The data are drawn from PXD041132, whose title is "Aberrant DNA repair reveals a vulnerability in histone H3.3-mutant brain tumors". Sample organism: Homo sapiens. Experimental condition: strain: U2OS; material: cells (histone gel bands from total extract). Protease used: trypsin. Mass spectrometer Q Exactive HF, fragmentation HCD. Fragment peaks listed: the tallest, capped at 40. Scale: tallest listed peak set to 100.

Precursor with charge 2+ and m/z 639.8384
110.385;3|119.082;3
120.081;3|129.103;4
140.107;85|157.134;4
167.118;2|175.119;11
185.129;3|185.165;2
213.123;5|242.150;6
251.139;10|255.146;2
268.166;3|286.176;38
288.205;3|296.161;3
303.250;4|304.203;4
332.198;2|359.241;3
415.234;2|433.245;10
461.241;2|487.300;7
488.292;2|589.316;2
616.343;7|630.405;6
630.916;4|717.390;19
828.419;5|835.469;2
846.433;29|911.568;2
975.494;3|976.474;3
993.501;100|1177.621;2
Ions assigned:
  175.119 y1 +R
  288.205 y2 +L
  359.241 y3 +A
  487.300 y4 +Q
  616.343 y5 +E
  717.390 y6 +T
  846.433 y7 +E
  993.501 y8 +F
  1177.621 y9 +K(prop)
  589.316 y9^2+
  286.176 b2 +TK(prop)
  433.245 b3 +F
  828.419 y7-H2O
  975.494 y8-H2O
  976.474 y8-NH3
  268.166 b2-H2O
  415.234 b3-H2O
  157.134 int AL-CO
  185.129 int AL
  304.203 int K(prop)F-CO
  332.198 int K(prop)F
  461.241 int K(prop)FE
  120.081 immonium F
Possible peptides:
- TK(prop)FETEQALR, 90%
Mods: propionylation on K2
Chemical formula: C56H91N15O19
Calculated mass: 1277.6616 Da
Precursor mass error: +0.5 ppm
Intensity explained: 65%
Bond coverage: 9 of 9
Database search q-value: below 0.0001
Precursor neutral mass: 1277.662 Da